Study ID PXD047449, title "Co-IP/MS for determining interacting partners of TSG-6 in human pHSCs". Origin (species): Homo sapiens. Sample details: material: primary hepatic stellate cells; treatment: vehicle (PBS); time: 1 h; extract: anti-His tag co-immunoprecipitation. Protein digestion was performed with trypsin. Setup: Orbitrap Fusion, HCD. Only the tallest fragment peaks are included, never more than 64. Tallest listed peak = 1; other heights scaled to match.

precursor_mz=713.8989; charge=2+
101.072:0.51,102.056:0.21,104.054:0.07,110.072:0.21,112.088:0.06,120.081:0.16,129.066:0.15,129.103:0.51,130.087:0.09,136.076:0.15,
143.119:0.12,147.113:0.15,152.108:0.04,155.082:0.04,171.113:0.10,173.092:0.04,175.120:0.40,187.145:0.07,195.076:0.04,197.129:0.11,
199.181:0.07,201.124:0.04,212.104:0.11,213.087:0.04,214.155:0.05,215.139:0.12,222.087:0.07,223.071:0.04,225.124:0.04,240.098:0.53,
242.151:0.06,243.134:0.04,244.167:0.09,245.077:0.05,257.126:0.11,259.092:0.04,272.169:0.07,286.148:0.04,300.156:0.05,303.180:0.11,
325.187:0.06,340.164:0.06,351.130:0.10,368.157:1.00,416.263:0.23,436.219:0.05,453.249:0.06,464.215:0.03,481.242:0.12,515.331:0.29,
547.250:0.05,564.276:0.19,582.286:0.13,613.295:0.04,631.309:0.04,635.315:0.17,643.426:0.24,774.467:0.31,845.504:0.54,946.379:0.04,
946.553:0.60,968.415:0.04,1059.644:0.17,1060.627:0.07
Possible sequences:
- (pyro)-QQQLTAMKVIQR [0.50]
- (pyro)-QQQLTAMKVLQR [0.50]
Neutral mass: 1425.783 Da
Ion assignments for the leading candidate:
101.072:0.51 imm. Q,102.056:0.21 ?,104.054:0.07 imm. M,110.072:0.21 ?,112.088:0.06 imm. R-17,120.081:0.16 ?,129.066:0.15 ?,129.103:0.51 ?,130.087:0.09 ?,136.076:0.15 ?,
143.119:0.12 ?,147.113:0.15 ?,152.108:0.04 ?,155.082:0.04 internal TA-18,171.113:0.10 ?,173.092:0.04 internal TA,175.120:0.40 y1,187.145:0.07 internal LT-28,195.076:0.04 ?,197.129:0.11 internal LT-18,
199.181:0.07 ?,201.124:0.04 ?,212.104:0.11 a2,213.087:0.04 ?,214.155:0.05 internal QL-28,215.139:0.12 internal LT,222.087:0.07 b2-18,223.071:0.04 b2-17,225.124:0.04 ?,240.098:0.53 b2,
242.151:0.06 internal QL,243.134:0.04 ?,244.167:0.09 ?,245.077:0.05 ?,257.126:0.11 internal QQ,259.092:0.04 ?,272.169:0.07 ?,286.148:0.04 y2-17,300.156:0.05 ?,303.180:0.11 y2,
325.187:0.06 ?,340.164:0.06 a3,351.130:0.10 b3-17,368.157:1.00 b3,416.263:0.23 y3,436.219:0.05 ?,453.249:0.06 a4,464.215:0.03 b4-17,481.242:0.12 b4,515.331:0.29 y4,
547.250:0.05 ?,564.276:0.19 b5-18,582.286:0.13 b5,613.295:0.04 ?,631.309:0.04 ?,635.315:0.17 b6-18,643.426:0.24 y5,774.467:0.31 y6,845.504:0.54 y7,946.379:0.04 ?,
946.553:0.60 y8,968.415:0.04 ?,1059.644:0.17 y9,1060.627:0.07 ?